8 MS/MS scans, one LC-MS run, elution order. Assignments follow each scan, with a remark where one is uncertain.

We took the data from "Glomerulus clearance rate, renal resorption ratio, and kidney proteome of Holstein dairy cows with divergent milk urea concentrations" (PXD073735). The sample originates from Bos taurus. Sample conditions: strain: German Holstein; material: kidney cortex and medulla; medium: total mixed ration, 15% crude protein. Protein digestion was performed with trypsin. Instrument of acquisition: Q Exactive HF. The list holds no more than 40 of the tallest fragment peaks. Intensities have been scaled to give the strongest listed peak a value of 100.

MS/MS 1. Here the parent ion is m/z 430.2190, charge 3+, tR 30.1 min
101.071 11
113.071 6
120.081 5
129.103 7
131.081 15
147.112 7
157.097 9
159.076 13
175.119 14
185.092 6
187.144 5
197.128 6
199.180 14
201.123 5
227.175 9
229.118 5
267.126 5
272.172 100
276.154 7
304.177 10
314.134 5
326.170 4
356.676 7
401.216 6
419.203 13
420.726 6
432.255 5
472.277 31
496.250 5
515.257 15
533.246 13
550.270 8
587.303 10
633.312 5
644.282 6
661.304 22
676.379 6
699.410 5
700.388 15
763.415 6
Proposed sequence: RFN[Deamidated]NQLQDPR
Assignment confidence: probable
Other candidates: RFNN[Deamidated]QLQDPR (outside chance)
The site of the modification is ambiguous.
Chemical formula: C54H85N19O18
Intensity explained: 49%
Fragment assignments (best match):
175.119,y1
272.172,y2
515.257,y4
304.177,b2
419.203,b3
533.246,b4
267.126,b4^2
661.304,b5
644.282,b5-17
633.312,a5
101.071,imm. Q
120.081,imm. F

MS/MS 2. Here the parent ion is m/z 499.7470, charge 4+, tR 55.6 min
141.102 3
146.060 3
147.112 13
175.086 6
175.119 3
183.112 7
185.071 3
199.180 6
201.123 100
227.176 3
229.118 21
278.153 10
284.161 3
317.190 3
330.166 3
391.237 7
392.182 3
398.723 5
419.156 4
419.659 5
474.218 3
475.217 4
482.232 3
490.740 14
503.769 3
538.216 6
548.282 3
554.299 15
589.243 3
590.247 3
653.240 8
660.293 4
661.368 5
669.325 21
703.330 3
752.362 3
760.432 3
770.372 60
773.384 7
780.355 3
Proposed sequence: none found

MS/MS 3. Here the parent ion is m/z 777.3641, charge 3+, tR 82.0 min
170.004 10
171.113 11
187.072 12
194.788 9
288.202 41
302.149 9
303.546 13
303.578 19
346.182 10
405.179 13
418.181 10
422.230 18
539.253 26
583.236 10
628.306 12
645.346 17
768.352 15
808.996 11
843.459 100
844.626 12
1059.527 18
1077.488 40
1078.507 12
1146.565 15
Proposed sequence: GESTTATGPFSFSSEPTLEDIR at M+1
Assignment confidence: probable
Chemical formula: C100H153N25O39
Intensity explained: 50%
Fragment assignments:
288.202,y2
645.346,y5
843.459,y7
422.230,y7^2
1059.527,y9
1146.565,y10
187.072,b2
302.149,int(GPF)

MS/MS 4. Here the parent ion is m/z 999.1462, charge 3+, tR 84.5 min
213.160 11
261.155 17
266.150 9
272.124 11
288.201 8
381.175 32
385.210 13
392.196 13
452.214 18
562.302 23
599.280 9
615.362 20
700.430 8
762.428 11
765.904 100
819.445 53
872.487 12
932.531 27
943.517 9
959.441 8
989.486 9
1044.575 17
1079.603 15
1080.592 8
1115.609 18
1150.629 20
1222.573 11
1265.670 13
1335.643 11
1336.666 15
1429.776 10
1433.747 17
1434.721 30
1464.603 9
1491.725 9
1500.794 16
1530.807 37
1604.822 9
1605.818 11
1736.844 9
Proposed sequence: IVMVGDGATDMEAC[Propionamide]PPADAFIGFGGNVIR at M+1
Assignment confidence: probable
Chemical formula: C130H204N34O41S3
Intensity explained: 61%
Fragment assignments:
288.201,y2
615.362,y6
762.428,y7
819.445,y8
932.531,y9
1079.603,y10
1150.629,y11
1265.670,y12
1433.747,y14
1530.807,y15
765.904,y15^2
213.160,b2
959.441,b10
1464.603,b14
266.150,int(PPA)
272.124,int(VGD)
381.175,int(PPAD)
452.214,int(PPADA)
599.280,int(PPADAF)

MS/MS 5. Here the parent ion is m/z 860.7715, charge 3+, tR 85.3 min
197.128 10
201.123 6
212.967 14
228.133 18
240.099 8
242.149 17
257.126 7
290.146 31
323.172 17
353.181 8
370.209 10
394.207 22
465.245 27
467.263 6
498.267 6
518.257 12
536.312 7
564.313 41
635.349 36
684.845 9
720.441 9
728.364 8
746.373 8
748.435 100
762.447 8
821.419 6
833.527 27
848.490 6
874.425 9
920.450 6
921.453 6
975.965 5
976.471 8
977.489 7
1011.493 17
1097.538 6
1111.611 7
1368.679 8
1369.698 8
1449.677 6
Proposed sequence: unidentified

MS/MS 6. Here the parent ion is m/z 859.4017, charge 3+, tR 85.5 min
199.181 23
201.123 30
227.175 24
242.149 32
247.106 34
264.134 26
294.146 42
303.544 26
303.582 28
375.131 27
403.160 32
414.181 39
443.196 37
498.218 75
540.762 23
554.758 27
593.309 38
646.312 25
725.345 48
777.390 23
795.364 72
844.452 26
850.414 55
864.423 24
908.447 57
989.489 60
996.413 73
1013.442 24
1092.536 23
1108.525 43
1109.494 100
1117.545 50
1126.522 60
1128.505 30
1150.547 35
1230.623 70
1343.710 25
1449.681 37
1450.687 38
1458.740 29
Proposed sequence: QYQAAAHQDIPAMNQLSDWLM[Oxidation]K at M+1
Assignment confidence: probable
Chemical formula: C112H171N31O35S2
Intensity explained: 57%
Fragment assignments:
294.146,y2
593.309,y4
795.364,y6
908.447,y7
1150.547,y9
1449.681,y12
725.345,y12^2
1013.442,b9
1126.522,b10
844.452,y7-64
403.160,b3-17
996.413,b9-17
498.218,b9-18^2
1109.494,b10-17
554.758,b10-18^2
264.134,a2
201.123,int(LS)
242.149,int(QL)
414.181,int(PAMN)
1450.687,y12 iso1

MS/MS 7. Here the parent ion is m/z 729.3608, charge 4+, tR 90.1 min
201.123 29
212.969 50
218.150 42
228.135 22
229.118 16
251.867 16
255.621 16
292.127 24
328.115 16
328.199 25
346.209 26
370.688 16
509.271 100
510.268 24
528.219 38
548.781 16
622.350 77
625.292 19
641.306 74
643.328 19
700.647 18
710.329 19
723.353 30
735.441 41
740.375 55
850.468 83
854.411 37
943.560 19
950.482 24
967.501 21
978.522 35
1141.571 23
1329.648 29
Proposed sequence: NPNAMLVNLEEC[Propionamide]LASTYQDILYQAK at M+2
Assignment confidence: secure
Chemical formula: C127H202N32O42S2
Intensity explained: 77%
Fragment assignments:
218.150,y2
346.209,y3
509.271,y4
622.350,y5
735.441,y6
850.468,y7
978.522,y8
1141.571,y9
1329.648,y11
528.219,b5
641.306,b6
740.375,b7
854.411,b8
967.501,b9
201.123,y2-17
328.199,y3-18
723.353,b7-17
950.482,b9-17
228.135,int(NL)
229.118,int(DI)
292.127,int(YQ)

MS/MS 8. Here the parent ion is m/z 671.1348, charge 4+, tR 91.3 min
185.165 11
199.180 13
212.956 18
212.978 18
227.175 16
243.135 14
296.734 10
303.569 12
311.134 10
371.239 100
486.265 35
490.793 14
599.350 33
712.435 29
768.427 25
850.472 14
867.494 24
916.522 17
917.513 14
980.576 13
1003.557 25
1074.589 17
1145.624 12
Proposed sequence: QLLSPGTAVILLEAQAASGFLLDPVR at M+2
Assignment confidence: probable
Chemical formula: C122H203N31O36
Intensity explained: 78%
Fragment assignments:
371.239,y3
486.265,y4
599.350,y5
712.435,y6
916.522,y8
1003.557,y9
1074.589,y10
1145.624,y11
850.472,y16^2
768.427,b8
867.494,b9
980.576,b10
199.180,int(LL-28)
227.175,int(LL)
243.135,int(LE)